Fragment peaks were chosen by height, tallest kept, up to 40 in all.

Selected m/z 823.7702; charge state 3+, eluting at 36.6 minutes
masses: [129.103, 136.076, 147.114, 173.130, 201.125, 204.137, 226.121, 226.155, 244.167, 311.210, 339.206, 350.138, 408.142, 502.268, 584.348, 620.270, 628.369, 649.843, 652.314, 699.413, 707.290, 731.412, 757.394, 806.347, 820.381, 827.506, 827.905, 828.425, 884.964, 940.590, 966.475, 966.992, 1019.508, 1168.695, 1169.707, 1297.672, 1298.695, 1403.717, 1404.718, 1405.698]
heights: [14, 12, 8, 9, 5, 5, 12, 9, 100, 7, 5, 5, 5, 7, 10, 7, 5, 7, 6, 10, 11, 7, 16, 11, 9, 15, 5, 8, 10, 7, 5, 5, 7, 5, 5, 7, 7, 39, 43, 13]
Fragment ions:
y(1) +K	147.114
y(2) +G	204.137
y(7)	828.425
y(12)	1297.672
y(15)^2+ +LDE	827.905
b(2) +SL	201.125
b(19)^2+	1019.508
y(1)-H2O	129.103
a(2)	173.130
imm. Y	136.076
What it could be:
  SLPGALYILDEPTTGLHMQEVGK	very likely, 90%
Modified residues: none
Molecular formula: C110H177N27O35S
Monoisotopic mass: 2468.2621 Da
Explained intensity: 17%
Cleavages seen: 7 of 22
Source protein: UvrABC system protein A (C3Y92_07605, A0A4P6HMB8)

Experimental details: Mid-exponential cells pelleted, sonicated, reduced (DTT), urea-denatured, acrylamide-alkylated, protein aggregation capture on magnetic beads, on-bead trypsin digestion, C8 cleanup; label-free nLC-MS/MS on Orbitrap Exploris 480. Proteolysis was carried out with trypsin. Instrument: Orbitrap Exploris 480; fragmentation: HCD.